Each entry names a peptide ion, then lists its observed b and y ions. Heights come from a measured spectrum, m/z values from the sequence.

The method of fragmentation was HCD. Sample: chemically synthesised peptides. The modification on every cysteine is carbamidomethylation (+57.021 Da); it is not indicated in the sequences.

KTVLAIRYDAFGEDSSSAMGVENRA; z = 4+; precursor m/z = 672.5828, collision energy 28
230.150 : 2% "b2",
246.156 : 2% "y2",
294.659 : 3% "y5²⁺",
323.169 : 2% "y6²⁺",
360.199 : 14% "y3",
388.690 : 8% "y7²⁺",
467.724 : 2% "y9²⁺",
489.242 : 31% "y4",
513.340 : 2% "b5",
527.275 : 4% "b14³⁺",
530.811 : 2% "b9²⁺",
556.286 : 10% "b15³⁺",
566.330 : 7% "b10²⁺",
588.310 : 18% "y5",
639.864 : 12% "b11²⁺",
645.331 : 100% "y6",
668.375 : 9% "b12²⁺",
732.896 : 18% "b13²⁺",
776.372 : 37% "y7",
790.409 : 29% "b14²⁺",
833.925 : 11% "b15²⁺",
847.409 : 9% "y8",
877.441 : 7% "b16²⁺",
920.957 : 8% "b17²⁺",
934.441 : 8% "y9",
956.476 : 25% "b18²⁺",
1050.507 : 6% "b20²⁺"

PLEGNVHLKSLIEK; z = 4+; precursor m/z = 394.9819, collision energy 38
147.113 : 100% "y1",
211.144 : 41% "b2",
276.155 : 60% "y2",
340.187 : 16% "b3",
374.193 : 7% "b7²⁺",
389.239 : 46% "y3",
397.208 : 9% "b4",
484.300 : 9% "y8²⁺",
502.324 : 11% "y4",
511.251 : 14% "b5",
589.356 : 35% "y5",
610.320 : 11% "b6",
619.367 : 6% "y11²⁺",
717.451 : 21% "y6",
747.378 : 5% "b7",
830.535 : 13% "y7",
860.462 : 3% "b8",
967.594 : 10% "y8"

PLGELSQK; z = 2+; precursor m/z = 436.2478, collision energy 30
147.113 : 11% "y1",
211.144 : 21% "b2",
268.166 : 5% "b3",
275.171 : 6% "y2",
362.203 : 15% "y3",
387.721 : 1% "y7²⁺",
397.208 : 8% "b4",
475.287 : 13% "y4",
510.292 : 4% "b5",
597.324 : 2% "b6",
604.330 : 4% "y5",
661.352 : 100% "y6",
725.383 : 1% "b7",
774.436 : 58% "y7"

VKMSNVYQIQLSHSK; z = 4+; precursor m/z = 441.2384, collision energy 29
147.113 : 100% "y1",
228.171 : 24% "b2",
234.145 : 60% "y2",
286.164 : 4% "y5²⁺",
350.193 : 10% "y6²⁺",
359.211 : 5% "b3",
368.533 : 10% "y9³⁺",
371.204 : 36% "y3",
406.735 : 32% "y7²⁺",
458.236 : 92% "y4",
470.764 : 14% "y8²⁺",
532.284 : 12% "b9²⁺",
552.296 : 69% "y9²⁺",
560.286 : 85% "b5",
571.320 : 95% "y5",
659.354 : 69% "b6",
699.378 : 87% "y6",
812.462 : 85% "y7",
822.418 : 11% "b7",
940.521 : 12% "y8",
950.476 : 5% "b8"

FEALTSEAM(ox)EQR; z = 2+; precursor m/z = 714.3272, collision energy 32
175.119 : 21% "y1",
277.118 : 100% "b2",
303.178 : 12% "y2",
348.155 : 98% "b3",
432.220 : 6% "y3",
461.239 : 6% "b4",
484.211 : 4% "y8²⁺",
562.287 : 2% "b5",
579.255 : 8% "y4",
650.293 : 20% "y5",
779.335 : 16% "y6",
866.367 : 40% "y7",
967.415 : 62% "y8",
1080.499 : 16% "y9",
1151.536 : 21% "y10"

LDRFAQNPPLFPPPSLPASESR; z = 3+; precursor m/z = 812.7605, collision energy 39
175.119 : 81% "y1",
229.118 : 16% "b2",
262.151 : 23% "y2",
423.217 : 17% "b7²⁺",
472.246 : 16% "y9²⁺",
520.772 : 100% "y10²⁺",
549.263 : 12% "y5",
569.299 : 23% "y11²⁺",
646.315 : 75% "y6",
699.375 : 11% "y13²⁺",
731.383 : 16% "b6",
759.400 : 16% "y7",
845.426 : 89% "b7",
846.432 : 51% "y8",
943.484 : 77% "y9",
944.509 : 46% "b17²⁺",
1040.537 : 59% "y10",
1137.590 : 58% "y11",
1152.616 : 21% "b10",
1284.658 : 13% "y12",
1299.684 : 20% "b11"

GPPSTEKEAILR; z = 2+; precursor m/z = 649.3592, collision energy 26
155.081 : 44% "b2",
175.119 : 26% "y1",
252.134 : 7% "b3",
472.324 : 12% "y4",
572.322 : 46% "y10²⁺",
601.367 : 30% "y5",
620.848 : 26% "y11²⁺",
729.462 : 19% "y6",
858.504 : 17% "y7",
959.552 : 17% "y8",
1046.584 : 30% "y9",
1123.599 : 13% "b11",
1143.637 : 100% "y10"

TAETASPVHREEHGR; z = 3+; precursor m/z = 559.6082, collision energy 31
173.092 : 42% "b2",
302.135 : 14% "b3",
558.786 : 22% "y9²⁺",
602.302 : 26% "y10²⁺",
637.821 : 35% "y11²⁺",
688.345 : 73% "y12²⁺",
752.866 : 100% "y13²⁺",
788.385 : 22% "y14²⁺"

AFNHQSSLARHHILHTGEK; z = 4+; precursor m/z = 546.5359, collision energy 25
147.113 : 11% "y1",
219.113 : 13% "b2",
342.687 : 8% "y6²⁺",
399.229 : 8% "y7²⁺",
434.225 : 6% "y4",
462.897 : 11% "b12³⁺",
467.759 : 9% "y8²⁺",
500.592 : 51% "b13³⁺",
529.290 : 11% "y14³⁺",
538.287 : 14% "b14³⁺",
571.283 : 25% "y5",
617.663 : 10% "y16³⁺",
625.313 : 13% "b11²⁺",
655.677 : 100% "y17³⁺",
679.677 : 31% "b18³⁺",
684.367 : 46% "y6",
693.842 : 44% "b12²⁺",
704.700 : 8% "y18³⁺",
750.384 : 11% "b13²⁺",
806.926 : 9% "b14²⁺"